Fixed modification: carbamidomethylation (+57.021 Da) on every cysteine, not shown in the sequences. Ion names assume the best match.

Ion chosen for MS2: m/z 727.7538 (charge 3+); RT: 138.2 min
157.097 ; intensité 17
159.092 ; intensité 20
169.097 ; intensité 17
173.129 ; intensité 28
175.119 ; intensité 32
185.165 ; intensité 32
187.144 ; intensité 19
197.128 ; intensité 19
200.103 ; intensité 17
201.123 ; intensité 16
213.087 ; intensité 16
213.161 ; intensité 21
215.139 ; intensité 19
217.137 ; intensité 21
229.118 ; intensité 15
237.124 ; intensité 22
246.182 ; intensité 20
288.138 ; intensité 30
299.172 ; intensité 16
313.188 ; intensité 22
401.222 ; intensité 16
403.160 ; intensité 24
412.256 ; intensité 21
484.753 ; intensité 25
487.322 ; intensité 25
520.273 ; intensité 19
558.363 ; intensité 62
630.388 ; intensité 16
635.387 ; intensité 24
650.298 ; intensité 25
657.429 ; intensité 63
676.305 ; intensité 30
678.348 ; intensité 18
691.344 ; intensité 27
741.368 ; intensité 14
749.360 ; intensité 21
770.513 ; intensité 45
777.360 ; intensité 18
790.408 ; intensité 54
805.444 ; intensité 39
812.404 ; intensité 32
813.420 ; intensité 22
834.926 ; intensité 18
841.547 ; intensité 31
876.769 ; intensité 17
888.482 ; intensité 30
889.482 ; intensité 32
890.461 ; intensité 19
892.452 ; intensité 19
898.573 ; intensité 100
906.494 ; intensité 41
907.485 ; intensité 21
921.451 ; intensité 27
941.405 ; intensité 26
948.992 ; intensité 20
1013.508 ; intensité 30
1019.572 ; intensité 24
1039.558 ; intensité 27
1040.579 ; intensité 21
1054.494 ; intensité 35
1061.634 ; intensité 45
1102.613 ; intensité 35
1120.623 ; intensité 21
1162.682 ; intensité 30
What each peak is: 246.182 is y2, 487.322 is y4, 558.363 is y5, 657.429 is y6, 770.513 is y7, 841.547 is y8, 898.573 is y9, 1061.634 is y10, 1162.682 is y11, 805.444 is b7, 906.494 is b8, 1019.572 is b9, 1120.623 is b10, 888.482 is b8-H2O, 1102.613 is b10-H2O, 299.172 is VAQ internal, 313.188 is AQL internal, 412.256 is LVAQ internal, 889.482 is b8-H2O isotope
Shortlist:
- KVSTELFTLTYGALVAQLVK (secure, 99%)
Modified residues: none | Elemental formula: C102H169N23O29 | Mass error: -2.8 ppm | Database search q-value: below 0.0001 | Organism: Nematostella vectensis | Measured neutral mass: 2180.240 Da

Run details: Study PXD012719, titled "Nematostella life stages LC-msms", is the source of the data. Derived from Nematostella vectensis. Proteolysis was carried out with trypsin. For these measurements the instrument was Q Exactive and fragmentation was done by HCD.